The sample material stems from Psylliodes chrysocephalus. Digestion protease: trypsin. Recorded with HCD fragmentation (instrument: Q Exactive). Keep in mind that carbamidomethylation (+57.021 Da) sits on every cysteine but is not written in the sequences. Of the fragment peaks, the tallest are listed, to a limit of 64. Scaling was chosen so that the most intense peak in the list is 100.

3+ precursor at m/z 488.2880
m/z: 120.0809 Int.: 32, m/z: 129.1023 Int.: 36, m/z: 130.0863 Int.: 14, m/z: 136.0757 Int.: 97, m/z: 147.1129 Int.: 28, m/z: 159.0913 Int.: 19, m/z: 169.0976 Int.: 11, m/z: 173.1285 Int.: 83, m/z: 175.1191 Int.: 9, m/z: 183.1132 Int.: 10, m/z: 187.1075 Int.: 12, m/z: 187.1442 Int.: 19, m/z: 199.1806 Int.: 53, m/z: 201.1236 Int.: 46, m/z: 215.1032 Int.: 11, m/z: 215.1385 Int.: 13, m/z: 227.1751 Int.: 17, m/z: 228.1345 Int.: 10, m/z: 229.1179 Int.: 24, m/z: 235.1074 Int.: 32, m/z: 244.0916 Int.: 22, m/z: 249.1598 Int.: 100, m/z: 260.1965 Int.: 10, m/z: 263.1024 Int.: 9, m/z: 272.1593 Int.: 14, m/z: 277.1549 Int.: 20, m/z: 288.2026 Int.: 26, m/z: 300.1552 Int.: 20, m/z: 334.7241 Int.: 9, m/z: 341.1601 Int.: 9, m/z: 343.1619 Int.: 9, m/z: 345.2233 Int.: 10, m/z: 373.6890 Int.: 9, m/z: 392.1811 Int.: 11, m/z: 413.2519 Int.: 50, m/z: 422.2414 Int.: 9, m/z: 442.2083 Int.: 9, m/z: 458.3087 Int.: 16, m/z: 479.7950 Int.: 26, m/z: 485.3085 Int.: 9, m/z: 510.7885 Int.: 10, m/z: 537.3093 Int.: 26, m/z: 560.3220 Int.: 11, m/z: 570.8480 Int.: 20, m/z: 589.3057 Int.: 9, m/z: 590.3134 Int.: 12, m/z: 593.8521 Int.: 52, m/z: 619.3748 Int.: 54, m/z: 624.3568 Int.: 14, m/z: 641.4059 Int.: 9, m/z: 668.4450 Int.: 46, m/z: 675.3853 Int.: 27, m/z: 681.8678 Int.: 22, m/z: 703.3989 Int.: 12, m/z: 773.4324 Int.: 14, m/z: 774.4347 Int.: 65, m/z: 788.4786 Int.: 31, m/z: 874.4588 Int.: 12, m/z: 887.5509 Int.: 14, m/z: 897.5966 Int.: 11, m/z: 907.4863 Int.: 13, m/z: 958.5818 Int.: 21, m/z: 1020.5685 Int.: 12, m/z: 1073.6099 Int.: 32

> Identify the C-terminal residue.
Residue: lysine (K).

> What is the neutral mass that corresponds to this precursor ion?
1461.842 Da; that is (m/z − 1.00728) times 3.

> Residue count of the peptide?
Peptide length = 12 residues.

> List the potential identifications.
IYLDAVFRPQLK
Confidence: near certain

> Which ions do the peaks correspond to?
m/z 120.0809: immonium F
m/z 129.1023: y1-H2O
m/z 130.0863: y1-NH3
m/z 136.0757: immonium Y
m/z 147.1129: y1
m/z 249.1598: a2
m/z 260.1965: y2
m/z 277.1549: b2
m/z 300.1552: internal-LDA
m/z 392.1811: internal-YLD
m/z 479.7950: y8²⁺
m/z 485.3085: y4
m/z 537.3093: y9²⁺
m/z 593.8521: y10²⁺
m/z 641.4059: y5
m/z 675.3853: y11²⁺
m/z 788.4786: y6
m/z 887.5509: y7
m/z 958.5818: y8
m/z 1073.6099: y9